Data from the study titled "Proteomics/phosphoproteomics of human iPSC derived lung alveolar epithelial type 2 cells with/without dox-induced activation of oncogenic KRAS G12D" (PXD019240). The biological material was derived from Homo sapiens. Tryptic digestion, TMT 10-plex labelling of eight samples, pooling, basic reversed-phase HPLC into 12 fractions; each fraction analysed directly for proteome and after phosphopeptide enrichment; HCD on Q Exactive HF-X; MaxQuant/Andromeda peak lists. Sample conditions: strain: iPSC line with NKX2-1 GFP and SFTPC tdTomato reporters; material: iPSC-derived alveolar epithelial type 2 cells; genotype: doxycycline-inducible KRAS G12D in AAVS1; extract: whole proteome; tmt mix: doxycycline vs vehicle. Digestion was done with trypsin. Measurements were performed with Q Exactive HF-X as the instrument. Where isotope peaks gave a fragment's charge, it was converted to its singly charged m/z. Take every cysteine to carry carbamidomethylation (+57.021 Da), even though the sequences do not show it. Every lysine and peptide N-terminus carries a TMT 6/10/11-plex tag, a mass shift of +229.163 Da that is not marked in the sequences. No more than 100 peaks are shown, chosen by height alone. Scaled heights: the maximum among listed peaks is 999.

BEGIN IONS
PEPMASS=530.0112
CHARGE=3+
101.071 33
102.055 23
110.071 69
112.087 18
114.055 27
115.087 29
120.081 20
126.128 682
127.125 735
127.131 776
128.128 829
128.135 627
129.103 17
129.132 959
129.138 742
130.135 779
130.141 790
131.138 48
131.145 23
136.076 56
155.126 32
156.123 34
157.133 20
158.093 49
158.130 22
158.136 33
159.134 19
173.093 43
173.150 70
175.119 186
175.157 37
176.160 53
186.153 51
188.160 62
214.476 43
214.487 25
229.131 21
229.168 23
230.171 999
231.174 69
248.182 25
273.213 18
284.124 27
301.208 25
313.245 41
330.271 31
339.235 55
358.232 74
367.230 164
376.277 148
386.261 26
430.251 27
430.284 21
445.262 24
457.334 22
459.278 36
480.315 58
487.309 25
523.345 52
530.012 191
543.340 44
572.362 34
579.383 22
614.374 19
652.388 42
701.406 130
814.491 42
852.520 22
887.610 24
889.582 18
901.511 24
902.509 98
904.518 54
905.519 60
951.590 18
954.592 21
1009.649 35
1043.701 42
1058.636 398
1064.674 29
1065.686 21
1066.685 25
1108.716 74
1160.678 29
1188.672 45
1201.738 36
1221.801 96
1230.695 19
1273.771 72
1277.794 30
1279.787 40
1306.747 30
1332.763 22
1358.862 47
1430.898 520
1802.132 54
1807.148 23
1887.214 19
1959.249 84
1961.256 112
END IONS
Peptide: HIVKEFK - very likely
Formula: C67[13C]12H129N14[15N]3O16
Calculated mass: 1587.0117 Da
Precursor mass error: +0.1 ppm
Explained intensity: 71%
Cleavages seen: 6 of 6
Protein: Stress-70 protein, mitochondrial (HSPA9, P38646)
Location: 285-291
Observed mass: 1587.012 Da
Order not shown by the fragments: none
Ions assigned: whole tag = 230.171, reporter = 129.132, reporter = 128.128, reporter = 130.141, reporter = 130.135, reporter = 127.131, reporter = 129.138, reporter = 127.125, reporter = 126.128, reporter = 128.135, prec^3 = 530.012, b1 = 367.230, y1 = 376.277, y6 = 1221.801, y5 = 1108.716, whole tag 13C = 231.174, H immonium = 110.071, b2 = 480.315, a1 = 339.235, y2 = 523.345, reporter = 131.138, y3 = 652.388, y4 = 1009.649, reporter = 131.145, E immonium = 102.055, b3 = 579.383, F immonium = 120.081